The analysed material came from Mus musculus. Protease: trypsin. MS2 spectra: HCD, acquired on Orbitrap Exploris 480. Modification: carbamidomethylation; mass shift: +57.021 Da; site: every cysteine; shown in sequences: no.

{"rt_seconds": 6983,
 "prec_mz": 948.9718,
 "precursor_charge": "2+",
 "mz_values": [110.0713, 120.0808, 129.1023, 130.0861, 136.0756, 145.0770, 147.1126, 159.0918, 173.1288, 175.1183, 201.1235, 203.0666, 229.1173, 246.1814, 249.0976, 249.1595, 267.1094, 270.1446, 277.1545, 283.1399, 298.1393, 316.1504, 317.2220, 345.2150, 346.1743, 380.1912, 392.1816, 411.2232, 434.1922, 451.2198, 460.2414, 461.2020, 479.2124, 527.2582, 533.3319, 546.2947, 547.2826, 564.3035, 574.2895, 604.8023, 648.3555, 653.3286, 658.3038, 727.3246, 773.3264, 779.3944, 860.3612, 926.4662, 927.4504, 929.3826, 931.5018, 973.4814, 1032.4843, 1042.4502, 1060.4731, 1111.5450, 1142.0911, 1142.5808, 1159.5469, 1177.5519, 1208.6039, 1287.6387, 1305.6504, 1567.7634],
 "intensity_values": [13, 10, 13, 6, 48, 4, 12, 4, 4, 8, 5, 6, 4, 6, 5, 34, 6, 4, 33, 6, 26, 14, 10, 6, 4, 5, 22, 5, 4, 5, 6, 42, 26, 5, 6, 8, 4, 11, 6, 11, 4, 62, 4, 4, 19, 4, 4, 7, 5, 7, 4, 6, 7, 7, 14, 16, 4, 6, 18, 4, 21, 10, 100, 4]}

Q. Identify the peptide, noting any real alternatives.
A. YLDSIPPGQFMDSSLVK
Match confidence: 99%
Runners-up: nothing close

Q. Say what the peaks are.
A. 120.0808 Imm-F, 129.1023 y1-H2O, 130.0861 y1-NH3, 136.0756 Imm-Y, 147.1126 y1, 173.1288 int. SI-CO, 201.1235 int. SI, 203.0666 int. DS, 229.1173 int. LD, 246.1814 y2, 249.1595 a2, 277.1545 b2, 283.1399 int. PGQ, 298.1393 int. LDS-H2O, 316.1504 int. LDS, 380.1912 int. PPGQ, 392.1816 b3, 451.2198 a4, 461.2020 b4-H2O, 479.2124 b4, 527.2582 int. PPGQF, 533.3319 y5, 574.2895 b5-H2O, 604.8023 y11++, 648.3555 y6, 653.3286 y12++, 658.3038 int. PPGQFM, 779.3944 y7, 926.4662 y8, 1111.5450 y10, 1208.6039 y11, 1287.6387 y12-H2O, 1305.6504 y12

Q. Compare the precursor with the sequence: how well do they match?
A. That is an error of -2.6 ppm, since the calculated m/z is 948.9742.

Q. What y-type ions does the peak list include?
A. y1, y2, y5, y6, y7, y8, y10, y11 and y12.

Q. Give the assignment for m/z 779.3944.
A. m/z 779.3944 is assigned as y7, that is, the last 7 residues (MDSSLVK), charge 1+.

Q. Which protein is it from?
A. Cyclin-dependent kinase 1 (Cdk1, P11440), residues 90 to 106.